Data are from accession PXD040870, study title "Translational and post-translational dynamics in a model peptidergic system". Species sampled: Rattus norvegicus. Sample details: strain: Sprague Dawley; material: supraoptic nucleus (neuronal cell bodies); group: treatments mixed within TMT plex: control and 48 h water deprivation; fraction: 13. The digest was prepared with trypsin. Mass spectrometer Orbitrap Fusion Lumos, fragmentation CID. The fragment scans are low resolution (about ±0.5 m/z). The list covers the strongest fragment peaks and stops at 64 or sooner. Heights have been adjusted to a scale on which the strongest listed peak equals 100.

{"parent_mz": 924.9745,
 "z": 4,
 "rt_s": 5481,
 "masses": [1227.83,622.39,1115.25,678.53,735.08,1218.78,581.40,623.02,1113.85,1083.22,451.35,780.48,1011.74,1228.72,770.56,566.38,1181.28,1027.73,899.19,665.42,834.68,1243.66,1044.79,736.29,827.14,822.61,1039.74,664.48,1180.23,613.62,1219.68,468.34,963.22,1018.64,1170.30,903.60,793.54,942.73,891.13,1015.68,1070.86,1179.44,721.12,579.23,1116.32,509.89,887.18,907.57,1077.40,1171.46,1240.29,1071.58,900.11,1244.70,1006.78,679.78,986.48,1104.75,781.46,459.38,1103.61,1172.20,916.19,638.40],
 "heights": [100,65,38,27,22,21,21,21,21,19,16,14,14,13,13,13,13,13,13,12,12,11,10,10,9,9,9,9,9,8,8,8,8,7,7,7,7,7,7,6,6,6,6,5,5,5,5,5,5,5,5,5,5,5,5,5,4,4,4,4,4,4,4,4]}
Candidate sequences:
#1 (tmtpro)-YLPPQTVDHIAQEQEGDLDPQTHDVDK(tmtpro) (confidence 0.99)
Mods: a TMTpro tag on the N-terminus and a TMTpro tag on K27
Elemental formula: C149[13C]14H252N38[15N]4O55
Calculated mass: 3695.8564 Da
Precursor mass error: +3.4 ppm
Cleavages seen: 20 of 26
Residues the ladder does not order: P3-Q5, T6-V7, H9-I10, G16-D17, P20-Q21
Fragment ions: 451.35 (y1); 459.38 (y5++); 468.34 (b1); 509.89 (y6++); 566.38 (y2); 581.40 (b2); 622.39 (y8++); 665.42 (y3); 678.53 (b3 or b9++); 735.08 (b10++); 770.56 (b11++); 780.48 (y4); 781.46 (y4 isotope); 822.61 (y12++); 827.14 (y19+++); 834.68 (b12++); 887.18 (y13++); 899.19 (b13++); 903.60 (b5); 963.22 (b14++); 1011.74 (b24+++); 1015.68 (y15++); 1027.73 (b15++); 1039.74 (y25+++); 1044.79 (b25+++); 1083.22 (b26+++); 1103.61 (b7); 1113.85 (b17++); 1115.25 (y17++); 1170.30 (b18++); 1218.78 (b8 or b19-H2O++); 1227.83 (b19++); 1240.29 (y19++); 1243.66 (y8); 1244.70 (y8 isotope)